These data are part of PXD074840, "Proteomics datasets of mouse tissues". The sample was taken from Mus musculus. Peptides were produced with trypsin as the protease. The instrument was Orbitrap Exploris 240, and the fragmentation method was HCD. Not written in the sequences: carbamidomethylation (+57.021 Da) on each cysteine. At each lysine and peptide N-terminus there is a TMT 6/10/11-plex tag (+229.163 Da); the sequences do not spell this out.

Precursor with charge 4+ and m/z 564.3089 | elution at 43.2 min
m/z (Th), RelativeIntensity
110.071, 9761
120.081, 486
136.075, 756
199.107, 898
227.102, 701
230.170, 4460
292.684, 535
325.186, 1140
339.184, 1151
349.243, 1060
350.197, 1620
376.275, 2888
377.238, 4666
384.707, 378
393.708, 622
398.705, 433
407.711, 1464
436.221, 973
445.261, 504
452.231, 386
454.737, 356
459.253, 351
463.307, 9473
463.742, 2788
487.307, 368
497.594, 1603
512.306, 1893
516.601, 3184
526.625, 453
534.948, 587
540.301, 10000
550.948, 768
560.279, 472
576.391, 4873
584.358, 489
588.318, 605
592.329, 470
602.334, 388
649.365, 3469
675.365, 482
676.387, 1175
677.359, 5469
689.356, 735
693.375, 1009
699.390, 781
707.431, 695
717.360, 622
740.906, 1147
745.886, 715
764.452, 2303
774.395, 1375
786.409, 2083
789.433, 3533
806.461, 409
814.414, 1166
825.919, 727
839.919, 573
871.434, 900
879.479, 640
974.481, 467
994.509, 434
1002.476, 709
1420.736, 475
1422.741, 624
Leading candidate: FYHPEKDDGMLSK
How sure: high, 99%
Other contenders: none
Calculated monoisotopic mass: 2253.2072 Da | Matched intensity: 81% | Cleavages seen: 12 of 12 | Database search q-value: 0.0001 | Organism: Mus musculus | Measured neutral mass: 2253.206 Da | Residues whose order the peaks leave open: none
Annotated peaks: [(540.301, "b2"), (110.071, "imm H"), (463.307, "y2"), (677.359, "b3"), (576.391, "y3"), (377.238, "b1"), (230.170, "tag ion"), (789.433, "y10^2"), (649.365, "a3"), (516.601, "b9^3"), (376.275, "y1"), (764.452, "y5"), (512.306, "a2"), (497.594, "b8^3"), (774.395, "b9^2"), (676.387, "y8^2"), (814.414, "int. PEKDD"), (339.184, "b3^2"), (740.906, "y9^2"), (349.243, "a1"), (871.434, "int. PEKDDG"), (199.107, "int. PE-CO"), (699.390, "int. PEKD"), (136.075, "imm Y"), (745.886, "b8^2"), (227.102, "int. PE"), (707.431, "y4"), (879.479, "y6"), (717.360, "int. EKDD"), (588.318, "int. KDD"), (839.919, "b10^2"), (584.358, "int. PEK"), (120.081, "imm F"), (560.279, "b10^3"), (526.625, "y10^3"), (994.509, "y7"), (602.334, "int. EKD"), (452.231, "b5^2"), (487.307, "int. EK"), (459.253, "b7^3")]
Likely interfering peptide: SQFTITPGSEQIR, charge 3, m/z 564.98; its peaks: b2 445.261, b3 592.329, y6 689.356, b4 693.375, y7 786.409, b5 806.461